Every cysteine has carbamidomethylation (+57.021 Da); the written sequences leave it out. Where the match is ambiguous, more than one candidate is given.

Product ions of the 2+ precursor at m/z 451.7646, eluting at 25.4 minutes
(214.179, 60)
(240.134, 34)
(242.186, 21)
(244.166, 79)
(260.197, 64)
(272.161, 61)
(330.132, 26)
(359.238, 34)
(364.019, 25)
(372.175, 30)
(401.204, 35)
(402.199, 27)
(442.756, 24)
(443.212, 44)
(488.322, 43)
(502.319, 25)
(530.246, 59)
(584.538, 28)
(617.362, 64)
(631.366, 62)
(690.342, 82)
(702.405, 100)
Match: K[Lactyl]AEEILK
Certainty: likely, 70%
Could also be: other (long shot, 30%)
What each peak is: {"y2+": 260.197, "y4+": 502.319, "y5+": 631.366, "y6+": 702.405, "b2+": 272.161, "b3+": 401.204, "b4+": 530.246, "y2-H2O+": 242.186, "a2+": 244.166, "precursor-H2O++": 442.756, "internal-AEE": 330.132, "internal-EEI": 372.175, "internal-AEEI": 443.212}

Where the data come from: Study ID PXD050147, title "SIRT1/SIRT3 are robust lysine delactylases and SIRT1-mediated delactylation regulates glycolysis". Species of origin: Homo sapiens. Recorded for this sample: strain: HepG2; material: cells; health: hepatoblastoma; genotype: SIRT1 knockout; extract: lysine lactylation peptide enrichment (pan anti-Kla). The digestion used trypsin. The instrument was Q Exactive HF, and the fragmentation method was HCD.